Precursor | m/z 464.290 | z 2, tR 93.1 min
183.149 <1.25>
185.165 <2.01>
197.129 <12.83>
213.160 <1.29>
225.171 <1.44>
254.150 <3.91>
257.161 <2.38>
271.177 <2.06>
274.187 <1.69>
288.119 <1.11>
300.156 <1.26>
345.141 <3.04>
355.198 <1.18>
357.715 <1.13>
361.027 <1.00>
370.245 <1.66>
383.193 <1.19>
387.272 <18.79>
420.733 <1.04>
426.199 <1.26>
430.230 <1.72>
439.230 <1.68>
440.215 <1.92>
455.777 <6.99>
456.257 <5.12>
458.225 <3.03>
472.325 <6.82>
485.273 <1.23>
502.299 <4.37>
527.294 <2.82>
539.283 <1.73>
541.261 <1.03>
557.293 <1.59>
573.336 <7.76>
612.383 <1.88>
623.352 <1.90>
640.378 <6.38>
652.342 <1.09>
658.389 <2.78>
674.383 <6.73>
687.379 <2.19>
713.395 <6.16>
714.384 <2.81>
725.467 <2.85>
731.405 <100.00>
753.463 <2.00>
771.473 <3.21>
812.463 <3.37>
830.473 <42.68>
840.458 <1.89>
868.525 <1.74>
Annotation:
y4	472.325
y6 +AD	658.389
y7 +L	771.473
b4	456.257
b5 +A	527.294
b6 +L	640.378
b7 +I	753.463
y2-NH3	271.177
b4-NH3	439.230
b6-NH3	623.352
a6	612.383
a7	725.467
p-NH3²⁺	455.777
Peptide candidates:
- RLADALIR [0.90]
Mods: none | Monoisotopic mass: 926.5661 Da

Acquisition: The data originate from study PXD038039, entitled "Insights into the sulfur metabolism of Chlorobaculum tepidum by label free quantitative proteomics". Sample source (organism): Chlorobaculum tepidum TLS. Sample details: material: whole cell lysate; time: 40 hours post incubation. The sample was digested using trypsin. MS2 fragmentation method: HCD.